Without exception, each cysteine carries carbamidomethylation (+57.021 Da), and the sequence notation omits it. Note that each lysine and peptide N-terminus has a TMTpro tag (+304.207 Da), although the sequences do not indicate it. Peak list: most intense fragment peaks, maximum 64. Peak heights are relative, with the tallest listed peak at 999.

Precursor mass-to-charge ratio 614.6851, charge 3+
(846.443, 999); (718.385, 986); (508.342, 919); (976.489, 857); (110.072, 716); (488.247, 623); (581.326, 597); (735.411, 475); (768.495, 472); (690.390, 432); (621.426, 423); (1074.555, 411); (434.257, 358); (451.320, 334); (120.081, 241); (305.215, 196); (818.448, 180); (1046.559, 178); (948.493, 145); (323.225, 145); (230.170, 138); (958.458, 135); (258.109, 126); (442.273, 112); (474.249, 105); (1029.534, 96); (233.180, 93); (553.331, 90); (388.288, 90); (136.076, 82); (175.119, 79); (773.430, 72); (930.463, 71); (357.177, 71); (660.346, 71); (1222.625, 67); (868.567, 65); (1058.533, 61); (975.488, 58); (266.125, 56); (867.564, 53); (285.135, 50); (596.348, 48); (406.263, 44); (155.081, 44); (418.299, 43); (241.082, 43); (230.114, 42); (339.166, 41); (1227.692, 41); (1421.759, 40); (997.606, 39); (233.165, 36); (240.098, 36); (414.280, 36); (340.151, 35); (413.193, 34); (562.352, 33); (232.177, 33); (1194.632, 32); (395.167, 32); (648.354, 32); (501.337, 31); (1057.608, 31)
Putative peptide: EFHQEVFLGK
Certainty: near certain
Precursor error: +0.1 ppm | Cleavages seen: 9 of 9 | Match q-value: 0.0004 | From protein: 45 kDa calcium-binding protein (SDF4, A0A9F2NBM6) | Protein's organism: Python bivittatus | Observed mass: 1841.033 Da | Stretches of unproven order: none
Explained peaks: 451.320 (y1+); 508.342 (y2+); 621.426 (y3+); 768.495 (y4+); 867.564 (y5+); 434.257 (b1+); 581.326 (b2+); 718.385 (b3+); 846.443 (b4+); 975.488 (b5+); 488.247 (b5++); 1074.555 (b6+); 958.458 (b5-NH3+); 406.263 (a1+); 553.331 (a2+); 690.390 (a3+); 818.448 (a4+); 1046.559 (a6+); 230.114 (internal-QE-CO); 240.098 (internal-QE-H2O); 258.109 (internal-QE); 266.125 (internal-HQ); 285.135 (internal-FH); 339.166 (internal-QEV-H2O); 357.177 (internal-QEV); 395.167 (internal-HQE); 413.193 (internal-FHQ); 110.072 (Imm-H); 120.081 (Imm-F); 305.215 (whole tag)

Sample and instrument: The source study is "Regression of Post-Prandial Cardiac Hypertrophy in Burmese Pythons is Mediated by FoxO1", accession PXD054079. Taxon: Python bivittatus. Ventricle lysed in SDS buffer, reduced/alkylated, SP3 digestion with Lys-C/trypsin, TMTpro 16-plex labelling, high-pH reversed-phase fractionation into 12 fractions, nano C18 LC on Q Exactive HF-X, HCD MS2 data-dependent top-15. The proteins underwent trypsin digestion. Spectrometer: Q Exactive HF-X. Multiply charged fragments may be listed at their singly charged m/z, since the data were charge-deconvoluted.